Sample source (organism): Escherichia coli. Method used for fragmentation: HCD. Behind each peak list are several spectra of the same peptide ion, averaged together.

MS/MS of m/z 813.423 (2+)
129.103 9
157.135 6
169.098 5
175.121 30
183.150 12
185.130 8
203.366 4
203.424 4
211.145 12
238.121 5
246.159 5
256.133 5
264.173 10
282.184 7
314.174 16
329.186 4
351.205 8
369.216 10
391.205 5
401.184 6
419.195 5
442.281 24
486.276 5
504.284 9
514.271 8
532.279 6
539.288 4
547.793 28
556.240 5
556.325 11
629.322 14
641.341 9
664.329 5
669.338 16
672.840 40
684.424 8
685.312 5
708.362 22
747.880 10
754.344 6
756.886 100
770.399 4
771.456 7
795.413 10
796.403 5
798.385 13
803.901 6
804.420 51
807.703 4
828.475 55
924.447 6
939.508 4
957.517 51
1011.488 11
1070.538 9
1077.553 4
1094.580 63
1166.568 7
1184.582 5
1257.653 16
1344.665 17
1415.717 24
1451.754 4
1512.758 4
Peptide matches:
* LPASYHEGSKNPVAR - 0.99
Chemical formula: C71H112N22O22; Backbone bonds with an ion: 13 of 14; Organism: Escherichia coli; Order not fixed by the main ion series: P12-V13
Matched peaks: {"175.121": "y1", "246.159": "y2", "442.281": "y4", "556.325": "y5", "684.424": "y6", "771.456": "y7", "828.475": "y8", "957.517": "y9", "1094.580": "y10", "547.793": "y10 2+", "1257.653": "y11", "629.322": "y11 2+", "1344.665": "y12", "672.840": "y12 2+", "1415.717": "y13", "708.362": "y13 2+", "1512.758": "y14", "756.886": "y14 2+", "211.145": "b2", "282.184": "b3", "369.216": "b4", "532.279": "b5", "669.338": "b6", "798.385": "b7", "1070.538": "b10", "1184.582": "b11", "1451.754": "b14", "939.508": "y9-H2O", "1077.553": "y10-NH3", "664.329": "y12-NH3 2+", "747.880": "y14-H2O 2+", "264.173": "b3-H2O", "351.205": "b4-H2O", "514.271": "b5-H2O", "419.195": "b8-H2O 2+", "1166.568": "b11-H2O", "183.150": "a2", "504.284": "a5", "641.341": "a6", "770.399": "a7", "804.420": "precursor-H2O 2+", "169.098": "internal PA", "238.121": "internal PAS-H2O", "256.133": "internal PAS"}